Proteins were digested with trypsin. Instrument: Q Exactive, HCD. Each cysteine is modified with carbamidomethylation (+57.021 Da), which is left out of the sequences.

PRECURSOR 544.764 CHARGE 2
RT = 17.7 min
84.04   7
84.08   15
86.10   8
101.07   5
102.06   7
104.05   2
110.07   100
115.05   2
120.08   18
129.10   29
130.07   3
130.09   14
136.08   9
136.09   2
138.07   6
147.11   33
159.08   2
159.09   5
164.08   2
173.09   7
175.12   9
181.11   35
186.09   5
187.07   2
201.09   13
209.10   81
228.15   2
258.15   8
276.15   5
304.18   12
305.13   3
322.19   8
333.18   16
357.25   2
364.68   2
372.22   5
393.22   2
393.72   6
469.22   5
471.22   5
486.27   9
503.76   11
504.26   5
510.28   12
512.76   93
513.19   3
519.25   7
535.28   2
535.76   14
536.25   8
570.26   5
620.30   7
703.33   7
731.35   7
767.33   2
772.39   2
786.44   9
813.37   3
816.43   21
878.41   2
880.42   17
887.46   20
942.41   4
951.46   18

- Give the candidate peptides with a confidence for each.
  HALM[Oxidation]TWGEK
Posterior probability: 0.99

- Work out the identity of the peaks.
  84.04 immonium E-H2O; 84.08 immonium K-NH3; 86.10 immonium L/I; 102.06 immonium E; 104.05 immonium M; 110.07 immonium H; 129.10 y1-H2O; 130.09 y1-NH3; 147.11 y1; 159.08 internal-GE-CO; 159.09 immonium W; 181.11 a2; 187.07 internal-GE; 209.10 b2; 258.15 y2-H2O; 276.15 y2; 304.18 b3-H2O; 322.19 b3; 333.18 y3; 469.22 b4; 512.76 precursor-CH4SO++; 519.25 y4; 535.76 precursor-H2O++; 536.25 precursor-NH3++; 570.26 b5; 620.30 y5; 767.33 y6; 813.37 b7; 816.43 y7-CH4SO; 878.41 b8-CH4SO; 880.42 y7; 887.46 y8-CH4SO; 942.41 b8; 951.46 y8